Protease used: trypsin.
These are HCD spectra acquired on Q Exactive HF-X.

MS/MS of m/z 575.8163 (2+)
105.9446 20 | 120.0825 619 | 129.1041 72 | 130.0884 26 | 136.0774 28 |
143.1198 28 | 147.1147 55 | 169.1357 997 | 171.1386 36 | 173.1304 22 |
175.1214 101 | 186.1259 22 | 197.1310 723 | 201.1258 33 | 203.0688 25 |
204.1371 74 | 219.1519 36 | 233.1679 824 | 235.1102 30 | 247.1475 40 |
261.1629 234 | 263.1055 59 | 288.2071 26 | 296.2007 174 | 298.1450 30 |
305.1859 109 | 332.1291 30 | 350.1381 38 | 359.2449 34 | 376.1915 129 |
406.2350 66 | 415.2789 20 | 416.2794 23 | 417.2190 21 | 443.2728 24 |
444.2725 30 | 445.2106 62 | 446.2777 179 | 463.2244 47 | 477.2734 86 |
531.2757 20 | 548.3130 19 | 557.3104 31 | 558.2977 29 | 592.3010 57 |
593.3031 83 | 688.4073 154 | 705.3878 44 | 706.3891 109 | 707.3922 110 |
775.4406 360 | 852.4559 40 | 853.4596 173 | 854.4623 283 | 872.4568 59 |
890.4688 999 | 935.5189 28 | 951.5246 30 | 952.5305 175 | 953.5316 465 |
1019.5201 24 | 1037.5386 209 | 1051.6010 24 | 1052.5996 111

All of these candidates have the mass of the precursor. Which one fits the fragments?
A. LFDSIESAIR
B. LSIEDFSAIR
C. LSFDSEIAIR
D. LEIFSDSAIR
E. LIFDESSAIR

Answer A: LFDSIESAIR.

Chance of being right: 99%
Fragment annotation: 175.1214 is y1, 288.2071 is y2, 359.2449 is y3, 446.2777 is y4, 688.4073 is y6, 775.4406 is y7, 890.4688 is y8, 1037.5386 is y9, 261.1629 is b2, 376.1915 is b3, 463.2244 is b4, 557.3104 is y5-H2O, 872.4568 is y8-H2O, 1019.5201 is y9-H2O, 445.2106 is b4-H2O, 558.2977 is b5-H2O, 233.1679 is a2, 173.1304 is int. SI-CO, 201.1258 is int. SI, 203.0688 is int. DS, 235.1102 is int. FD-CO, 263.1055 is int. FD, 332.1291 is int. FDS-H2O, 350.1381 is int. FDS, 120.0825 is immonium F